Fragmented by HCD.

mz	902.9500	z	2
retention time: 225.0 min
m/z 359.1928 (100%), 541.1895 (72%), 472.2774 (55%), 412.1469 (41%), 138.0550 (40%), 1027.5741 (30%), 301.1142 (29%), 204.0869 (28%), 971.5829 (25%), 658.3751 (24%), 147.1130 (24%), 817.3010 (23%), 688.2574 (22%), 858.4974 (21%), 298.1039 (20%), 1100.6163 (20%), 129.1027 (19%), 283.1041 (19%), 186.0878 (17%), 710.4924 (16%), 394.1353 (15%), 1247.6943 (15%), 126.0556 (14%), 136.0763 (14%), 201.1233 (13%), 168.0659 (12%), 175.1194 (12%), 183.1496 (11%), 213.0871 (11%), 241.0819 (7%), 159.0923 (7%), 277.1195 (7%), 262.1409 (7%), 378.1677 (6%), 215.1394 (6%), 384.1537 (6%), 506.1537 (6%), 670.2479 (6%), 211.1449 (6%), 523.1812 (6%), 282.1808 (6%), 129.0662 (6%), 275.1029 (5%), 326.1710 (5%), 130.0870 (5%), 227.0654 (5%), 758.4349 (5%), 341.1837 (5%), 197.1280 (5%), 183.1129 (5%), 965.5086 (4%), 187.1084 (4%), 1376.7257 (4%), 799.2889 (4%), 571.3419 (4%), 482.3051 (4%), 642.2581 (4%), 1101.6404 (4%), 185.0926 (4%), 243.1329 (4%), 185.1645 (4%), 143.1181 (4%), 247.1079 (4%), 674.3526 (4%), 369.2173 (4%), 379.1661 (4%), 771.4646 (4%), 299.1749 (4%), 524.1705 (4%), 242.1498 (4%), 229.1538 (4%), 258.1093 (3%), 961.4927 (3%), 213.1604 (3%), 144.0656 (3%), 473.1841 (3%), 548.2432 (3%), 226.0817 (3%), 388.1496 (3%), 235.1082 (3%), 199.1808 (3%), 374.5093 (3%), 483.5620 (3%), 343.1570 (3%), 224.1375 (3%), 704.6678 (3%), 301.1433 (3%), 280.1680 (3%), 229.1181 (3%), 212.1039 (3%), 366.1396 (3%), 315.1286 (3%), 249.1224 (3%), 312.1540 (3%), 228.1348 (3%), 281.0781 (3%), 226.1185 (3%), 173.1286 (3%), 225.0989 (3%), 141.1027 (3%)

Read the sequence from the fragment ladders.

The neutral mass of the precursor (m/z 902.9500, 2+) is 1803.885 Da.

y-ion series, C-terminus onward, starting at 19.018 (water plus a proton):
y1 147.1130: +128.0952 = K
y2 262.1409: +115.0279 = D
y3 359.1928: +97.0519 = P
y4 472.2774: +113.0846 = L/I
y5 571.3419: +99.0645 = V
y6 658.3751: +87.0332 = S
y7 771.4646: +113.0895 = L/I
y8 858.4974: +87.0328 = S
y9 971.5829: +113.0855 = L/I
y10 1100.6163: +129.0334 = E
y11 1247.6943: +147.0780 = F
y12 1376.7257: +129.0314 = E
Remaining mass between the last y ion and MH+: 428.17 = a stretch of undetermined residues

Putting the steps together: [gap 428.17]EFELSLSVLPDK. This is not a full sequence. I and L are not distinguished.

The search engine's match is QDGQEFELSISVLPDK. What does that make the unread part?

428.17: QDGQ, 428.166 by calculation
Whole peptide: calculated 1803.889 Da, measured 1803.885.

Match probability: 0.99
Fragment annotation:
y1-H2O	129.1027
y1-NH3	130.0870
y1	147.1130
int LS-CO	173.1286
int LS-H2O	183.1129
int LP-CO	183.1496
int PD-CO	185.0926
int VL-CO	185.1645
int GQ	186.0878
int SV	187.1084
int LS	201.1233
int LP	211.1449
int PD	213.0871
int VL	213.1604
int EL-CO	215.1394
b2-H2O	226.0817
b2-NH3	227.0654
int EL	243.1329
int EF-CO	249.1224
int QE	258.1093
y2	262.1409
int EF	277.1195
b3-H2O	283.1041
b3	301.1142
int GQE	315.1286
int LPD	326.1710
y3-H2O	341.1837
y3	359.1928
b4-NH3	412.1469
y4	472.2774
b5-NH3	541.1895
y5	571.3419
y6	658.3751
b6-NH3	688.2574
y7	771.4646
b7-NH3	817.3010
y8	858.4974
y9	971.5829
y10	1100.6163
y11	1247.6943
y12	1376.7257